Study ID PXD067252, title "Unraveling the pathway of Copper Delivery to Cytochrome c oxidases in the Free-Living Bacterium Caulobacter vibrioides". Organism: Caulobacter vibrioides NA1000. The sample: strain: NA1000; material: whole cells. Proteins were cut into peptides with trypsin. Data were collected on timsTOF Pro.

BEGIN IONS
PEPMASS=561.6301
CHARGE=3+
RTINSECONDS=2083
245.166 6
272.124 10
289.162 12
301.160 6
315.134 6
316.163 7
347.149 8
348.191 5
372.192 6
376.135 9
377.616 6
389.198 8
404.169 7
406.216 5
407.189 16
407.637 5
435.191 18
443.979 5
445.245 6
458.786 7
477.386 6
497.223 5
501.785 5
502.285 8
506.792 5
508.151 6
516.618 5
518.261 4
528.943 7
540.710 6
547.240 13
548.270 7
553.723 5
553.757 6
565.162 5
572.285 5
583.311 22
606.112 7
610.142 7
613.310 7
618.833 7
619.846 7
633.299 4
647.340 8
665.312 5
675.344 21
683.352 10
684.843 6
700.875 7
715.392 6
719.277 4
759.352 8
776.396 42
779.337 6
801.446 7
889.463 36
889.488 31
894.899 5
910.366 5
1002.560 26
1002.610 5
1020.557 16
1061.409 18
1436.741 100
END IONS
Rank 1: FVAEAYILTKEEGGR
Conf.: confident, 99%
Mods: none
Chemical formula: C76H119N19O24
Theoretical neutral mass: 1681.8675 Da
Share of listed intensity explained: 55%
Bond coverage: 10 of 14
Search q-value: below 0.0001
Protein match: Elongation factor Tu (tufA, Q99QM0)
Protein positions: 307-321
Species: Caulobacter vibrioides
Observed mass: 1681.868 Da
Stretches of unproven order: F1-V2, G13-R15
Fragment annotation:
289.162  y3
547.240  y5
675.344  y6
776.396  y7
889.463  y8
445.245  y8++
1002.560  y9
501.785  y9++
583.311  y10++
618.833  y11++
683.352  y12++
1436.741  y13
518.261  b5
759.352  y7-NH3
889.488  b8-H2O
272.124  internal-AEA
348.191  internal-AYI
435.191  internal-AEAY